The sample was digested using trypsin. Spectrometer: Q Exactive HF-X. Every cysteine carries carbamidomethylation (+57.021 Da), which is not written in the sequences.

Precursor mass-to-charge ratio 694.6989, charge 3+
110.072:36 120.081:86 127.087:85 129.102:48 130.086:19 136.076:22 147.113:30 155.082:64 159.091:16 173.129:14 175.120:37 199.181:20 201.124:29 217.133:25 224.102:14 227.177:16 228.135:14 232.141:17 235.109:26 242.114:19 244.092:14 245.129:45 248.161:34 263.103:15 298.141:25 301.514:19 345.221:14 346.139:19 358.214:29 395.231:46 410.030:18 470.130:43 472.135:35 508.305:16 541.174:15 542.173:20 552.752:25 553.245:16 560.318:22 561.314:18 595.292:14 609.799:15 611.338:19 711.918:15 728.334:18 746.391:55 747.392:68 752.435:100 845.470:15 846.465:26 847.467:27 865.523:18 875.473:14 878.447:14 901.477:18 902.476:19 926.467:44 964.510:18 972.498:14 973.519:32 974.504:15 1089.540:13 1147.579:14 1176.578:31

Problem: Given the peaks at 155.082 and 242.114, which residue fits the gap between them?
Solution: Measured gap 87.032 versus residue mass 87.032: a match to serine (S).

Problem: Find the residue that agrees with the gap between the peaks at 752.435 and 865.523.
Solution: Gap: 113.088 | Match: leucine or isoleucine (L/I) | Residue mass: 113.084

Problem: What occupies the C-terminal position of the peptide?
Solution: Lysine, K.

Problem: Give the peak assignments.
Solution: 110.07 immonium H; 120.08 immonium F; 127.09 a2; 129.10 y1-H2O; 130.09 y1-NH3; 147.11 y1; 155.08 b2; 224.10 b3-H2O; 242.11 b3; 248.16 y2; 358.21 int(IPF); 395.23 y3; 552.75 b11++; 711.92 y12++; 752.44 y6; 865.52 y7; 964.51 y17++

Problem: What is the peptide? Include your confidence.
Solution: GPSSEAMHLGHLIPFIFTK (prob. 99%)